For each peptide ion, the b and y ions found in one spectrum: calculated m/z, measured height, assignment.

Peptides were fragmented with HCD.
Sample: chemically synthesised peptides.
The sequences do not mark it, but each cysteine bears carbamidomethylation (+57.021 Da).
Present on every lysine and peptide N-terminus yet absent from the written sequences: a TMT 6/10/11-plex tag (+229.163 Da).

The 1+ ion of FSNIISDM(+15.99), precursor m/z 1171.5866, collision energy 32
166.053 1 y1+
281.080 1 y2+
368.112 2 y3+
377.239 19 b1+
464.271 15 b2+
481.196 1 y4+
578.314 78 b3+
691.398 100 b4+
804.482 67 b5+
891.514 20 b6+
1006.541 54 b7+

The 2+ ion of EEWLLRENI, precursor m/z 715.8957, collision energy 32
359.213 50 b1+
488.255 100 b2+
528.806 100 b6++
674.335 50 b3+
787.419 100 b4+
900.503 50 b5+
943.536 50 y7+

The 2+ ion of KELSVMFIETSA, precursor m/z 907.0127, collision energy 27
177.087 4 y2+
278.135 6 y3+
407.177 3 y4+
520.261 2 y5+
573.852 28 b6++
587.428 2 b1+
647.386 77 b7++
667.330 1 y6+
703.928 63 b8++
716.471 2 b2+
768.449 100 b9++
818.973 47 b10++
829.555 2 b3+
862.489 14 b11++
916.587 2 b4+
1015.655 5 b5+
1146.696 7 b6+
1293.764 7 b7+
1406.848 5 b8+
1535.891 3 b9+

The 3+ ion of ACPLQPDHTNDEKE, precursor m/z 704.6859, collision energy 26
301.207 4 b1+
461.238 17 b2+
505.318 7 y2+
551.272 48 y7++
574.790 44 b8++
625.313 35 b9++
634.361 20 y3+
657.312 100 y9++
671.375 24 b4+
682.335 13 b10++
739.848 33 b11++
749.388 11 y4+
799.433 56 b5+
804.370 7 b12++
826.410 4 y12++
863.431 31 y5+
964.478 28 y6+
1011.513 19 b7+
1216.564 4 y8+
1313.617 11 y9+

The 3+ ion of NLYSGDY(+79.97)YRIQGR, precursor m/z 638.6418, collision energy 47
175.119 33 y1+
232.140 23 y2+
315.196 4 y5++
344.213 100 b1+
360.199 23 y3+
396.727 4 y6++
457.297 49 b2+
473.283 23 y4+
518.242 6 y7++
620.361 11 b3+
707.393 3 b4+
764.414 2 b5+
879.441 10 b6+

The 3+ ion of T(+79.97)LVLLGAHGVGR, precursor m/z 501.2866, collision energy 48
175.119 29 y1+
232.140 11 y2+
263.148 39 y5++
298.667 3 y6++
327.178 3 y7++
331.209 21 y3+
383.720 2 y8++
388.230 100 y4+
411.184 36 b1+
524.268 15 b2+
525.289 20 y5+
596.326 10 y6+
623.337 32 b3+
653.348 34 y7+
736.421 10 b4+
766.432 10 y8+
879.516 4 y9+